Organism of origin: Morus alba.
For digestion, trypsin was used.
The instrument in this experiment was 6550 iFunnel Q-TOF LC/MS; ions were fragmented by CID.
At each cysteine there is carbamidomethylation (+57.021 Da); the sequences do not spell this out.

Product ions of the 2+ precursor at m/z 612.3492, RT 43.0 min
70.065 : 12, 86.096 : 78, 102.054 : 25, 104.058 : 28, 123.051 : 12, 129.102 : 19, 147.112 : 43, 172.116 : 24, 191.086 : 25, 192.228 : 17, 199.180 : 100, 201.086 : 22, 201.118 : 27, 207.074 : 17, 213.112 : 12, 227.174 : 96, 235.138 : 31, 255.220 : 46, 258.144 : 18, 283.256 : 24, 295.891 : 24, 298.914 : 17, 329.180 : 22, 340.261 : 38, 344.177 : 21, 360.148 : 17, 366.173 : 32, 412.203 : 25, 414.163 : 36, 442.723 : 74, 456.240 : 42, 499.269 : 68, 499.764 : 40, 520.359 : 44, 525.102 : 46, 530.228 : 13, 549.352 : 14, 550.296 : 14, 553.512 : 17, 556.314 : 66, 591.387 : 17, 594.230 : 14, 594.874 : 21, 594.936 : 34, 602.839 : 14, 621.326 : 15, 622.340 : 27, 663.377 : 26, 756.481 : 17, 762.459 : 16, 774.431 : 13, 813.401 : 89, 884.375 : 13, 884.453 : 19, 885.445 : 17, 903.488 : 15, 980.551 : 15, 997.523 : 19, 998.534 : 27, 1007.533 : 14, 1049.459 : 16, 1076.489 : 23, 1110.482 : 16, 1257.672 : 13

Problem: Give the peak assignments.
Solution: 199.180 [a2] | 227.174 [b2] | 813.401 [y7] | 86.096 [immonium L/I] | 442.723 [y8^2] | 499.269 [y9^2] | 147.112 [y1] | 340.261 [b3] | 366.173 [internal HDI] | 663.377 [b6] | 102.054 [immonium E] | 884.453 [y8] | 997.523 [y9] | 129.102 [y1-18] | 258.144 [y2-18]

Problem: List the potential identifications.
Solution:
1) LILAHDIATEK - 0.90

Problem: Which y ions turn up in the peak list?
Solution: y1, y7, y8 and y9.